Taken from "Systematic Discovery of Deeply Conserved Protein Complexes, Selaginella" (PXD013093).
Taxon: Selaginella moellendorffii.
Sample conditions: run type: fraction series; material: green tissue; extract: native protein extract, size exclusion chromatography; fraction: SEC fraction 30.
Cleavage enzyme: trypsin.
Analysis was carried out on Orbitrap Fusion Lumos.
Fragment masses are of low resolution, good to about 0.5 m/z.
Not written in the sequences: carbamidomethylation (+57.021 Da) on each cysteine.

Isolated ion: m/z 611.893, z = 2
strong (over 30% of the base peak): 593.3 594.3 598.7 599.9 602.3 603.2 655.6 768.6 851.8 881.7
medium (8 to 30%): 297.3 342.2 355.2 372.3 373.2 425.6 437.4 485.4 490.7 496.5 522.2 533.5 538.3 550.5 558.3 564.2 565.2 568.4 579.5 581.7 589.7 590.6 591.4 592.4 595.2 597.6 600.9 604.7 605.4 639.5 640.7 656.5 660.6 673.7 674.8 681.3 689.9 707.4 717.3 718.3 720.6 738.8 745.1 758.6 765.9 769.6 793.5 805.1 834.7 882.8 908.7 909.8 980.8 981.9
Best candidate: ELVIIGLLGPAK, probability 0.65; else ELVILGLLGPAK, probability 0.35
Ion assignments (best match):
ion	m/z
y_3-H2O	297.3
b_3	342.2
y_4	372.3
b_4-H2O	437.4
y_5	485.4
b_5-H2O	550.5
b_5	568.4
parent-H2O 2+	603.2
y_7	655.6
y_7 isotope	656.5
b_7-H2O	720.6
y_8	768.6
y_8 isotope	769.6
b_8	851.8
y_9	881.7
y_9 isotope	882.8
b_9	908.7
b_9 isotope	909.8
y_10	980.8
y_10 isotope	981.9